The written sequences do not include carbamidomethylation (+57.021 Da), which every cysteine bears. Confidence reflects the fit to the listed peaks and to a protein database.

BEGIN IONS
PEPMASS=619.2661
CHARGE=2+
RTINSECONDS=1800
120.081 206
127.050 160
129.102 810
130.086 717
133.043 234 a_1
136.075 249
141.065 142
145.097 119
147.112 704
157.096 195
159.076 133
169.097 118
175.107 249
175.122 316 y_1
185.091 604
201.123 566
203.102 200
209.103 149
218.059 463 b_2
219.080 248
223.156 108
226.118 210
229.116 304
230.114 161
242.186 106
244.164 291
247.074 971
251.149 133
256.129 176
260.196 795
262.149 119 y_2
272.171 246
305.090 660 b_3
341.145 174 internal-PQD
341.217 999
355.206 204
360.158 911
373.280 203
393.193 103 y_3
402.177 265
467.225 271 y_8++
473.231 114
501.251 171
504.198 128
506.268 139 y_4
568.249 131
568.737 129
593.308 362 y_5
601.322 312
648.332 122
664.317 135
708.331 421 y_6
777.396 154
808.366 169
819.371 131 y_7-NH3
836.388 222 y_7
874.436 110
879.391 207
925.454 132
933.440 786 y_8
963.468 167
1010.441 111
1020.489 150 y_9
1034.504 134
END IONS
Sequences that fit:
* CGSPQDSLMSR (prob. 0.99)
Mods: only the fixed ones; Monoisotopic mass: 1236.5227 Da; Error: -4.1 ppm; Intensity explained: 24%; Bond coverage: 9 of 10; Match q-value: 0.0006; From protein: Tudor domain-containing protein 1 (Tdrd1, Q99MV1); Location: 891-901; Order not fixed by the main ion series: C1-G2

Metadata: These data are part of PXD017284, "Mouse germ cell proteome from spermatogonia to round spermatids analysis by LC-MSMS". The sample was sourced from Mus musculus. The sample: material: male germ cells; fraction: fraction 1. Digested with trypsin. Tandem mass spectra were obtained on Q Exactive HF by means of HCD fragmentation.